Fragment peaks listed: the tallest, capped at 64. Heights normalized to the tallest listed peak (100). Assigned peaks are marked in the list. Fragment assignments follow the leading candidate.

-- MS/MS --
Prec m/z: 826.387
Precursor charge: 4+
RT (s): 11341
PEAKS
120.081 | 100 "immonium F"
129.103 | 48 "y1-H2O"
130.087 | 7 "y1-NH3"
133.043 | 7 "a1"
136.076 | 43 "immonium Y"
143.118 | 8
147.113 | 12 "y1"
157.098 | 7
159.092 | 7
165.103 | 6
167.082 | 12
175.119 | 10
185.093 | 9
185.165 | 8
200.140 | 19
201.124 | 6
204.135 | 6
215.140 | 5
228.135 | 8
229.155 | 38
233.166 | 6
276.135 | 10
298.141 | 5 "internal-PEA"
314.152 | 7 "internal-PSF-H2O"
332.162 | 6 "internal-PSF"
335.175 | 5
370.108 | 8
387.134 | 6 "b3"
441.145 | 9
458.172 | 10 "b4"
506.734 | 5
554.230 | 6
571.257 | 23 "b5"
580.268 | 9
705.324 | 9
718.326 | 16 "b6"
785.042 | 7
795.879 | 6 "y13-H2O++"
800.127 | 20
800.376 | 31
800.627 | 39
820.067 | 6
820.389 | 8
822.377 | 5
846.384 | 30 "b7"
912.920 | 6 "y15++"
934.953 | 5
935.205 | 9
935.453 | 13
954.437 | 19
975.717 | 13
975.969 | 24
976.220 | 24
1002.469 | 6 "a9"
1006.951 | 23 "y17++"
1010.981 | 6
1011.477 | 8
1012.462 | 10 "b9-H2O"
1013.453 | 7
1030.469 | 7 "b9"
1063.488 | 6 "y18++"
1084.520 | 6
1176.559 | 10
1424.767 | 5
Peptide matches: {"C(+57.02)PEALFQPSFLGMESC(+57.02)GIH(+57.02)ETVYNSIMK": 0.25, "C(+57.02)PEALFQPSFLGMESC(+57.02)GIHETVYNSIM(+57.02)K": 0.05, "none of these": 0.70}
Precursor neutral mass: 3301.519 Da

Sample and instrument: Sampled organism(s): Bombyx mori. Recorded for this sample: extract: HILIC glycopeptide enrichment, trypsin in-solution digest. The digest was prepared with trypsin. Fragmentation by HCD; spectra measured on Q Exactive HF.